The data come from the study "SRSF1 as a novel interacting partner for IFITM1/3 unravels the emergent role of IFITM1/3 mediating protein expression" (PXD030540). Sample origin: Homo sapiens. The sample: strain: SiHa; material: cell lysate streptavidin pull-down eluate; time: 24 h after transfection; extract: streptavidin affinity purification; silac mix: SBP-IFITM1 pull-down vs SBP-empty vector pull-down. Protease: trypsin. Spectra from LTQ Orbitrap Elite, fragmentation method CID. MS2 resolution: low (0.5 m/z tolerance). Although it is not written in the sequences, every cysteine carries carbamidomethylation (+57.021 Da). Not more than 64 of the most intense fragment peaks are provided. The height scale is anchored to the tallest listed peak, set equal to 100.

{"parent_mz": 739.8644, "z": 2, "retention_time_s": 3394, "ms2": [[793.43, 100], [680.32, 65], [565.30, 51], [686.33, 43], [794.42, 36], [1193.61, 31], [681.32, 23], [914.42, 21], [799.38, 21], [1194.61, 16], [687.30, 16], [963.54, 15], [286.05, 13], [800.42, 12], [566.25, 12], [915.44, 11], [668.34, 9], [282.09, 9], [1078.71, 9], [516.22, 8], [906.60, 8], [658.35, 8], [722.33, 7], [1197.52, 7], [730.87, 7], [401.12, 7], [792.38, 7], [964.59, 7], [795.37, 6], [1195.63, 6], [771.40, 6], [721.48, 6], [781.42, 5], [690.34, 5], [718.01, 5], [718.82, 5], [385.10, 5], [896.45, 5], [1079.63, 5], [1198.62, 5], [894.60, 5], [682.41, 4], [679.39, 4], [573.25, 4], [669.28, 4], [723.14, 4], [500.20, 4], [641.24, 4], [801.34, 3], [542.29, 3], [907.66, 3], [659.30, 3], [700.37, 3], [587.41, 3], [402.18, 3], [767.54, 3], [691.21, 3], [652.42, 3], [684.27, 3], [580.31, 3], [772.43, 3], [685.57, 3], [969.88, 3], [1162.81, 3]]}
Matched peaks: y2 = 282.09; b2 = 286.05; b3 = 401.12; b3 iso1 = 402.18; b4 = 516.22; y5 = 565.30; y5 iso1 = 566.25; b5 = 573.25; a6 = 658.35; b6-18 = 668.34; b6-18 iso1 = 669.28; y6 = 680.32; y6 iso1 = 681.32; b6 = 686.33; b6 iso1 = 687.30; y12(2+) = 690.34; parent-18(2+) = 730.87; a7 = 771.40; b7-18 = 781.42; y7 = 793.43; y7 iso1 = 794.42; b7 = 799.38; b7 iso1 = 800.42; b8-18 = 896.45; y8 = 906.60; y8 iso1 = 907.66; b8 = 914.42; b8 iso1 = 915.44; y9 = 963.54; y9 iso1 = 964.59; y10 = 1078.71; y10 iso1 = 1079.63; y11 = 1193.61; y11 iso1 = 1194.61; b11 = 1197.52; b11 iso1 = 1198.62
Proposed peptide: VWDDGIIDPADTR(+6.02), 99%
Chemical formula: C58[13C]6H97N17O23
Theoretical neutral mass: 1477.7145 Da
Precursor error: -0.1 ppm
Explained intensity: 85%
Bond coverage: 9 of 12
Protein match: Methylcrotonoyl-CoA carboxylase beta chain, mitochondrial (MCCC2, Q9HCC0)
Organism: Homo sapiens
Observed mass: 1477.714 Da
Residues the ladder does not order: P9-D11, T12-R13